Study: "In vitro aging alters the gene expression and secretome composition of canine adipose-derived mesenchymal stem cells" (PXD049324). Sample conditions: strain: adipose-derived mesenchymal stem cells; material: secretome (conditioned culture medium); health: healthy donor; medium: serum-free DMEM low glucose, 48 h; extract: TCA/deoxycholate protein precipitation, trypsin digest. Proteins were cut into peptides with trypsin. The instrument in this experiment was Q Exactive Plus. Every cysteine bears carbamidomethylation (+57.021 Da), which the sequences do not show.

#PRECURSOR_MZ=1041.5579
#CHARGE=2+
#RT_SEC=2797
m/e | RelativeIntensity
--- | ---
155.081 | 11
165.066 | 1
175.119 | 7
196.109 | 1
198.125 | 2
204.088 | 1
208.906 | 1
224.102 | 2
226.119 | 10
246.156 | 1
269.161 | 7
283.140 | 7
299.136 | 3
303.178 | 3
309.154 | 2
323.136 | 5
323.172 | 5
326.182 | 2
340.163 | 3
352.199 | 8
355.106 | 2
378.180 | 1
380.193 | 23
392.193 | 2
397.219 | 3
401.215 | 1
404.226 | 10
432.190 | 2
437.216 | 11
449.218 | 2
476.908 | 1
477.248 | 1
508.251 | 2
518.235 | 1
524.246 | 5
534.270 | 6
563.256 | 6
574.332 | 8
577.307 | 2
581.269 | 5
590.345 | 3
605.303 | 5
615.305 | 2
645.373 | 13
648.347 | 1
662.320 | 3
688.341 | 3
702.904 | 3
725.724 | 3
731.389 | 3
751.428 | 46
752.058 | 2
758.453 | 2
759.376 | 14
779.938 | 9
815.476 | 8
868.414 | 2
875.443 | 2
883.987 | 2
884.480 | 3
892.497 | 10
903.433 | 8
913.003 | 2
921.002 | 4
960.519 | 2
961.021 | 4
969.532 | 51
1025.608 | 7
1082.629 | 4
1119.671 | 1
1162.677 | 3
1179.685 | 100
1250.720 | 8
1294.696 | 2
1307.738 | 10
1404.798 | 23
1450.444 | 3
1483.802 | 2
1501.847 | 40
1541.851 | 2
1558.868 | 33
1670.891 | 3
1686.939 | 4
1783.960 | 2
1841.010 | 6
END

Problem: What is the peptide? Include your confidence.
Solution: GSPGPQGPPGAPGPLGIAGITGAR
Est. probability: 0.99
Also possible: nothing close

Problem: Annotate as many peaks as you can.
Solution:
m/z 155.081: internal-PG
m/z 175.119: y1
m/z 198.125: internal-PQ-CO
m/z 224.102: b3-H2O
m/z 226.119: internal-PQ
m/z 246.156: y2
m/z 283.140: internal-GPQ
m/z 299.136: b4
m/z 303.178: y3
m/z 309.154: internal-GPPG
m/z 323.172: internal-PPGA
m/z 340.163: internal-GPQG
m/z 378.180: b5-H2O
m/z 380.193: internal-PGPQ
m/z 404.226: y4
m/z 437.216: internal-PGPQG
m/z 477.248: internal-PQGPP
m/z 524.246: b6
m/z 534.270: internal-PGPQGP
m/z 563.256: b7-H2O
m/z 574.332: y6
m/z 581.269: b7
m/z 590.345: y13^2
m/z 645.373: y7
m/z 702.904: y16^2
m/z 751.428: y17^2
m/z 758.453: y8
m/z 779.938: y18^2
m/z 815.476: y9
m/z 875.443: a11
m/z 883.987: y20-NH3^2
m/z 892.497: y20^2
m/z 903.433: b11
m/z 921.002: y21^2
m/z 960.519: y22-H2O^2
m/z 961.021: y22-NH3^2
m/z 969.532: y22^2
m/z 1025.608: y11
m/z 1082.629: y12
m/z 1179.685: y13
m/z 1250.720: y14
m/z 1307.738: y15
m/z 1404.798: y16
m/z 1501.847: y17
m/z 1541.851: y18-NH3
m/z 1558.868: y18
m/z 1686.939: y19
m/z 1841.010: y21